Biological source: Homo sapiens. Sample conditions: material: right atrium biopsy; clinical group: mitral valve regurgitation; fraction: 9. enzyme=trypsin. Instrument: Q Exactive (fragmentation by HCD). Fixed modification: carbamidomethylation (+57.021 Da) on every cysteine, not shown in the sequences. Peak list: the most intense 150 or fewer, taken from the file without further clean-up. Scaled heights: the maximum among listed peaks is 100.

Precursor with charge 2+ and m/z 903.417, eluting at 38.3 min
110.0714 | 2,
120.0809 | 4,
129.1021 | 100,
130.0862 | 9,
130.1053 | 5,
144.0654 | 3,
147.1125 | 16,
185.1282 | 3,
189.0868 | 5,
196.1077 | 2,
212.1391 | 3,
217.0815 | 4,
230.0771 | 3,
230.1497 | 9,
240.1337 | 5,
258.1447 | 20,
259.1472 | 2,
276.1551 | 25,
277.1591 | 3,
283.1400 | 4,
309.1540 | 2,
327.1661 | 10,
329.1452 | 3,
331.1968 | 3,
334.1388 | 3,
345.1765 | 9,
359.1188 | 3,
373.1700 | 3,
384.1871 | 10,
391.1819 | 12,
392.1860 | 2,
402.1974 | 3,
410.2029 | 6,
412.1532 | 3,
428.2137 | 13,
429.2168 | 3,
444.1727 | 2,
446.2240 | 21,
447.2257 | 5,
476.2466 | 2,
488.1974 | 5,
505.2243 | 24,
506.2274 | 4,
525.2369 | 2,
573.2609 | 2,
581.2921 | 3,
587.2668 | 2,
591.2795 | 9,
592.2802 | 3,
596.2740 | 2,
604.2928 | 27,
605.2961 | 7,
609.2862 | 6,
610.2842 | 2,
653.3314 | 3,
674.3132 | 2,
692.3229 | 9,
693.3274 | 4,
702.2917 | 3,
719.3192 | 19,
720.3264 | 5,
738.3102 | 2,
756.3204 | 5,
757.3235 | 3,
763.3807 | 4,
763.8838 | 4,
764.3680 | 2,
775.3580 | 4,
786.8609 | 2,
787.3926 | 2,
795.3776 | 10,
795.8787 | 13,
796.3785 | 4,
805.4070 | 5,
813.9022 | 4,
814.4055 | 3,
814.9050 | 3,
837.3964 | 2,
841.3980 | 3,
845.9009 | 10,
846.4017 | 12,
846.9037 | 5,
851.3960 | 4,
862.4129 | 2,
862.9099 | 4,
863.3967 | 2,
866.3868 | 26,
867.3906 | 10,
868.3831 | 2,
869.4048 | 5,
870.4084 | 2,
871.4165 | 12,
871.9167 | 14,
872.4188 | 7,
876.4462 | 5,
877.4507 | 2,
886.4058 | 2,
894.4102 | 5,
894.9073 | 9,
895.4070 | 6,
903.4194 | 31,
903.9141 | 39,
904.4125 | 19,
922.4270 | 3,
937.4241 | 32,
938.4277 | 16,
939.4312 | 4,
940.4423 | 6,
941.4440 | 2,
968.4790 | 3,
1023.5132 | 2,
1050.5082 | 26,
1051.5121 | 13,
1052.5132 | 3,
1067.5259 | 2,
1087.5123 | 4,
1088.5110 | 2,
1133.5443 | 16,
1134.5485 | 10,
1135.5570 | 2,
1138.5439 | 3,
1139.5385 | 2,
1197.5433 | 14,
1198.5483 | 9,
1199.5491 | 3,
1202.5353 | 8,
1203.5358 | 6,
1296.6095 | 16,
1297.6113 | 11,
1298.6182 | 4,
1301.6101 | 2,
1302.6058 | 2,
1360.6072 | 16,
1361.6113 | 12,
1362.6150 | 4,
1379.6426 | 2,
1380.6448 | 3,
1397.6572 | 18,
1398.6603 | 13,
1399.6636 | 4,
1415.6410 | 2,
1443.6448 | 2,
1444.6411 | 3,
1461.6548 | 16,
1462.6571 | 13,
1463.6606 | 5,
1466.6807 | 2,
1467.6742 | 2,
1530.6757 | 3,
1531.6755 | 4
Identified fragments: 147.11 = y_1 | 276.16 = y_2 | 391.18 = y_3 | 505.22 = y_4 | 604.29 = y_5 | 719.32 = y_6 | 866.39 = y_7 | 937.42 = y_8 | 1050.51 = y_9 | 1197.54 = y_10 | 1360.61 = y_11 | 1461.65 = y_12 | 795.38 = y_13++ | 845.90 = y_14++ | 217.08 = b_2 | 345.18 = b_3 | 446.22 = b_4 | 609.29 = b_5 | 756.32 = b_6 | 869.40 = b_7 | 940.44 = b_8 | 1087.51 = b_9 | 1202.54 = b_10 | 1301.61 = b_11 | 1415.64 = b_12 | 1530.68 = b_13 | 129.10 = y_1-H2O | 130.09 = y_1-NH3 | 258.14 = y_2-H2O | 373.17 = y_3-H2O | 488.20 = y_4-NH3 | 587.27 = y_5-NH3 | 702.29 = y_6-NH3 | 1133.54 = y_10-CH4SO | 1296.61 = y_11-CH4SO | 1397.66 = y_12-CH4SO | 1443.64 = y_12-H2O | 763.38 = y_13-CH4SO++ | 786.86 = y_13-NH3++ | 813.90 = y_14-CH4SO++ | 837.40 = y_14-NH3++ | 327.17 = b_3-H2O | 428.21 = b_4-H2O | 591.28 = b_5-H2O | 692.32 = b_6-CH4SO | 738.31 = b_6-H2O | 805.41 = b_7-CH4SO | 851.40 = b_7-H2O | 876.45 = b_8-CH4SO | 922.43 = b_8-H2O | 1023.51 = b_9-CH4SO | 1138.54 = b_10-CH4SO | 1466.68 = b_13-CH4SO | 189.09 = a_2 | 581.29 = a_5 | 871.42 = precursor-CH4SO++ | 894.41 = precursor-H2O++ | 894.91 = precursor-NH3++ | 903.42 = precursor++ | 185.13 = int(LA) | 212.14 = int(TK-H2O) | 230.08 = int(ND) | 230.15 = int(TK) | 329.15 = int(DVN) | 331.20 = int(TKT) | 334.14 = int(AFD) | 359.12 = int(NDE) | 412.15 = int(TYM[+15.9949]) | 444.17 = int(DVND) | 447.23 = int(LAFD) | 525.24 = int(TYM[+15.9949]L) | 120.08 = imm(F) | 130.11 = y_1-H2O isotope | 259.15 = y_2-H2O isotope | 277.16 = y_2 isotope | 392.19 = y_3 isotope | 429.22 = b_4-H2O isotope | 506.23 = y_4 isotope | 592.28 = b_5-H2O isotope | 605.30 = y_5 isotope | 610.28 = b_5 isotope | 693.33 = b_6-CH4SO isotope | 720.33 = y_6 isotope | 757.32 = b_6 isotope | 763.88 = y_13-CH4SO++ isotope | 795.88 = y_13++ isotope | 796.38 = y_13++ 2nd isotope | 814.41 = y_14-CH4SO++ isotope | 814.91 = y_14-CH4SO++ 2nd isotope | 846.40 = y_14++ isotope | 846.90 = y_14++ 2nd isotope | 867.39 = y_7 isotope | 870.41 = b_7 isotope | 871.92 = precursor-CH4SO++ isotope | 872.42 = precursor-CH4SO++ 2nd isotope | 877.45 = b_8-CH4SO isotope | 895.41 = precursor-NH3++ isotope | 903.91 = precursor++ isotope | 904.41 = precursor++ 2nd isotope | 938.43 = y_8 isotope | 939.43 = y_8 2nd isotope | 941.44 = b_8 isotope | 1051.51 = y_9 isotope | 1052.51 = y_9 2nd isotope | 1088.51 = b_9 isotope | 1134.55 = y_10-CH4SO isotope | 1135.56 = y_10-CH4SO 2nd isotope | 1139.54 = b_10-CH4SO isotope | 1198.55 = y_10 isotope | 1199.55 = y_10 2nd isotope | 1203.54 = b_10 isotope | 1297.61 = y_11-CH4SO isotope | 1298.62 = y_11-CH4SO 2nd isotope | 1302.61 = b_11 isotope | 1361.61 = y_11 isotope | 1362.62 = y_11 2nd isotope | 1398.66 = y_12-CH4SO isotope | 1399.66 = y_12-CH4SO 2nd isotope | 1444.64 = y_12-H2O isotope | 1462.66 = y_12 isotope | 1463.66 = y_12 2nd isotope | 1467.67 = b_13-CH4SO isotope | 1531.68 = b_13 isotope
Peptide call: DTKTYM[+15.9949]LAFDVNDEK (prob. 0.99)
Mods: oxidation on M6 | Molecular formula: C78H120N18O29S | Matched intensity: 93% | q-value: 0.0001 | Neutral mass: 1804.819 Da | Residues the ladder does not order: none